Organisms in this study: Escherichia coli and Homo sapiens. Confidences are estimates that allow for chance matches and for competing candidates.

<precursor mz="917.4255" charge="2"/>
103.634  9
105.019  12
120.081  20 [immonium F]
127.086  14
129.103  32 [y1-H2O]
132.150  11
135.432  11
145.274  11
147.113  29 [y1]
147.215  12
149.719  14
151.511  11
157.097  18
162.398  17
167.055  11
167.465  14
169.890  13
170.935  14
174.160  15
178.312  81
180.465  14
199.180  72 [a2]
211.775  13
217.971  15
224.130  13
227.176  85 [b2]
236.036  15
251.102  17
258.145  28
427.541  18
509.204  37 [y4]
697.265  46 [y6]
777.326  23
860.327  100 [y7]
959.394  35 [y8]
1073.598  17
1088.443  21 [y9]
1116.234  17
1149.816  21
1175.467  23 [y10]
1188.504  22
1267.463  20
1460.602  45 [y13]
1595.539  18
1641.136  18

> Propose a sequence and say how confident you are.
IIFPSTSEVYGMC(cam)SDK
Confidence: very high
Also possible: none

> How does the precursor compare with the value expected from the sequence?
Using the theoretical m/z of 917.4235, one obtains an error of +2.2 ppm.

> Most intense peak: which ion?
m/z 860.327 is identified as y7, representing the last 7 residues (YGMCSDK), charge 1+.

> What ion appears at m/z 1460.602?
At m/z 1460.602 the ion is y13, which denotes the last 13 residues (PSTSEVYGMCSDK), charge 1+.

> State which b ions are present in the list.
b2.